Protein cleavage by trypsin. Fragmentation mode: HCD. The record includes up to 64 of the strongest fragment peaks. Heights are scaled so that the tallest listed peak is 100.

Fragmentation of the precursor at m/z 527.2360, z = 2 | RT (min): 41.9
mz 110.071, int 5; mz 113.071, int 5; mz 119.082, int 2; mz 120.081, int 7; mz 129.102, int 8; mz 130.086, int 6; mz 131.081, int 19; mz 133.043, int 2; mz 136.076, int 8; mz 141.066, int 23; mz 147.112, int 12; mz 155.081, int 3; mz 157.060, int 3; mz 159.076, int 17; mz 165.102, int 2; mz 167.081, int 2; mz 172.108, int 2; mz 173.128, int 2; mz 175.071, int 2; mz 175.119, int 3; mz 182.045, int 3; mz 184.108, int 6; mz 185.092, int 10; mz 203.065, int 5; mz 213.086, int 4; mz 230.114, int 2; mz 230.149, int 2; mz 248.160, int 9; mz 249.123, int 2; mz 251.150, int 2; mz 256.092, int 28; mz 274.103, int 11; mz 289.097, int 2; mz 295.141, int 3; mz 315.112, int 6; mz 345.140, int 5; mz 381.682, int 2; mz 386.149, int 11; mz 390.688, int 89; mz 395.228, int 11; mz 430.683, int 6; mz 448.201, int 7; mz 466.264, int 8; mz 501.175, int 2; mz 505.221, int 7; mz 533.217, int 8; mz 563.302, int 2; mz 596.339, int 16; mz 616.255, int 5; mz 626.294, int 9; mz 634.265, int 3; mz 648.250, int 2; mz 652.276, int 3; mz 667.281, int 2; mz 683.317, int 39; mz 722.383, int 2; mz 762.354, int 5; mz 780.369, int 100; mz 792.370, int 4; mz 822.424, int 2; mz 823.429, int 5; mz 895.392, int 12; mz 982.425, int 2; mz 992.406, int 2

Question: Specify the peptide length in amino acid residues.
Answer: Length: 10 residues.

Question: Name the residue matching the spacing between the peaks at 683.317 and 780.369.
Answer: The spacing of 97.052 matches proline (P), whose residue mass is 97.053.

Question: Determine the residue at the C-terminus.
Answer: It is lysine (K).

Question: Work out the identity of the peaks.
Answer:
  780.37 y7
  390.69 y7 2+
  683.32 y6
  256.09 b3-H2O
  141.07 b2-H2O
  131.08 a2
  159.08 b2
  147.11 y1
  895.39 y8
  274.10 b3
  395.23 y3
  386.15 int. PGC[Carbamidomethyl]A
  185.09 int. DP-CO
  626.29 y5
  248.16 y2
  533.22 int. PGC[Carbamidomethyl]AF
  129.10 y1-H2O
  466.26 y4
  120.08 immonium F
  448.20 y8 2+
  130.09 y1-NH3
  315.11 int. PGC[Carbamidomethyl]
  203.07 int. SD
  762.35 y7-H2O
  213.09 int. DP
  155.08 int. PG
  634.27 int. PGC[Carbamidomethyl]AFT
  249.12 int. FT
  289.10 int. GC[Carbamidomethyl]A
  982.43 y9
  175.07 int. SD-CO
  381.68 y7-H2O 2+
  230.15 y2-H2O
  133.04 immonium C(cam)

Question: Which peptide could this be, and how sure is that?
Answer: {"ASDPGC[Carbamidomethyl]AFTK": "99%"}